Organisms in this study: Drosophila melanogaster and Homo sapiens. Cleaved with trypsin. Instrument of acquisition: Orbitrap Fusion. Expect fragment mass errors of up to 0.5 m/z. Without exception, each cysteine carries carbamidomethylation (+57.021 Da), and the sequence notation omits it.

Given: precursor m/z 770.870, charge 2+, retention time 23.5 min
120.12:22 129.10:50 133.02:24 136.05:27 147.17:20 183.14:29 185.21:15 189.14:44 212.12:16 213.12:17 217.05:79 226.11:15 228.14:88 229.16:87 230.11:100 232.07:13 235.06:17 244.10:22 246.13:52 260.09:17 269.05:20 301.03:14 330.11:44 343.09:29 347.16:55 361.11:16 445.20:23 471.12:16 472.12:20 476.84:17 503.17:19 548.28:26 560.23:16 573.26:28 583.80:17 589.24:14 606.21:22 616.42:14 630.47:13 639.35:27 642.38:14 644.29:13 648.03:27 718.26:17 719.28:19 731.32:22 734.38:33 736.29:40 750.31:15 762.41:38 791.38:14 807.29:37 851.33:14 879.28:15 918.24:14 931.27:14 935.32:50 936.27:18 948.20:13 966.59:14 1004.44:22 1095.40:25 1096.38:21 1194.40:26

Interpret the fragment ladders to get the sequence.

Precursor (2+) at m/z 770.870: neutral mass 1539.725 Da.

y ions in order from the C-terminus, measured from water plus a proton (19.018):
y2 246.13: +227.11 = possibly A + R, or K/Q + V, or L/I + N
y3 347.16: +101.03 = T
y5 606.21: +259.05 = possibly C(+57.02) + V, or K/Q + M
y6 734.38: +128.17 = K/Q
End of the y ladder to MH+: 806.35 = an open gap

b ions, from the N-terminus, starting at a proton (1.007):
b2 217.05: +216.04 = possibly D + T, or E + S
b3 330.11: +113.06 = L/I
b4 445.20: +115.09 = D
b5 573.26: +128.06 = K/Q
b6 736.29: +163.03 = Y
b7 807.29: +71.00 = A
b8 935.32: +128.03 = K/Q
b9 1095.40: +160.08 = C(+57.02)

From b 1095.40, y 347.16 and the neutral mass: 99.18 = V

Putting the steps together: [216.04 Da]LD(K/Q)YA(K/Q)CVT[227.11 Da]. This is not a full sequence. L is written for L/I.

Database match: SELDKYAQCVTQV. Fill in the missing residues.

The gap of 216.04 is SE, calculated 216.075.
The gap of 227.11 is QV, calculated 227.127.
Whole peptide: calculated 1539.724 Da, measured 1539.725.

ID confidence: secure
Explained peaks: 228.14: y2-H2O; 217.05: b2; 347.16: y3; 246.13: y2; 935.32: b8; 330.11: b3; 189.14: a2; 736.29: b6; 807.29: b7; 734.38: y6; 573.26: b5; 136.05: Y immonium; 1095.40: b9; 445.20: b4; 606.21: y5; 1096.38: b9 M+1; 719.28: b6-NH3; 936.27: b8 M+1; 718.26: b6-H2O; 589.24: y5-NH3